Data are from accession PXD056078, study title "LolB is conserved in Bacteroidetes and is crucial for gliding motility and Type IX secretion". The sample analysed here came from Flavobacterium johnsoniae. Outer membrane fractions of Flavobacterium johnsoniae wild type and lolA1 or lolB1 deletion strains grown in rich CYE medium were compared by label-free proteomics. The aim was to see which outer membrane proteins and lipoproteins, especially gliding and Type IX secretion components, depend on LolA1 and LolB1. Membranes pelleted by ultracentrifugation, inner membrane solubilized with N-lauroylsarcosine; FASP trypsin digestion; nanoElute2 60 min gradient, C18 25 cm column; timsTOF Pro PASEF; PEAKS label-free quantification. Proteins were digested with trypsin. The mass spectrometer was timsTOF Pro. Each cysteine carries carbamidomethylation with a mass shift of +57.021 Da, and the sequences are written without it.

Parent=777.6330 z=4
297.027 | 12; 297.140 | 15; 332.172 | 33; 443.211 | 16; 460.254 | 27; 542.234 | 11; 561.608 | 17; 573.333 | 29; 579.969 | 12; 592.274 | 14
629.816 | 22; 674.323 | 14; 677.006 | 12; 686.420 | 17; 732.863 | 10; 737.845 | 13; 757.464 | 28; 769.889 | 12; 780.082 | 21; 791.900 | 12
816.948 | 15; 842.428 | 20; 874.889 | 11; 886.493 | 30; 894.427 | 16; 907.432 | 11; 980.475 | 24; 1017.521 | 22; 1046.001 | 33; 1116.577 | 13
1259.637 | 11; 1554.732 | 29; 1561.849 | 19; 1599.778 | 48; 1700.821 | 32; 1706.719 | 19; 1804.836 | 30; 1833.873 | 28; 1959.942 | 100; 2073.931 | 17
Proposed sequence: LLIHGSGDDNVHVQNTMQMMEALIQANK 90%
Modified residues: none
Monoisotopic mass: 3106.4998 Da
Matched intensity: 52%
Backbone bonds with an ion: 10 of 27
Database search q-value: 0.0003
Protein match: Dipeptidyl-peptidase-4 (SAMN05444388_101522, A0A1M5GQZ5)
Protein's organism: Flavobacterium johnsoniae
Fragment assignments:
| m/z | ion |
|---|---|
| 460.25 | y4 |
| 573.33 | y5 |
| 629.82 | b12^2 |
| 686.42 | y6 |
| 757.46 | y7 |
| 886.49 | y8 |
| 907.43 | b17-H2O^2 |
| 980.48 | b18^2 |
| 1017.52 | y9 |
| 1046.00 | b19^2 |
| 1259.64 | y11-NH3 |
| 1599.78 | b15 |
| 1700.82 | b16 |
| 1959.94 | b18 |
| 2073.93 | b19-NH3 |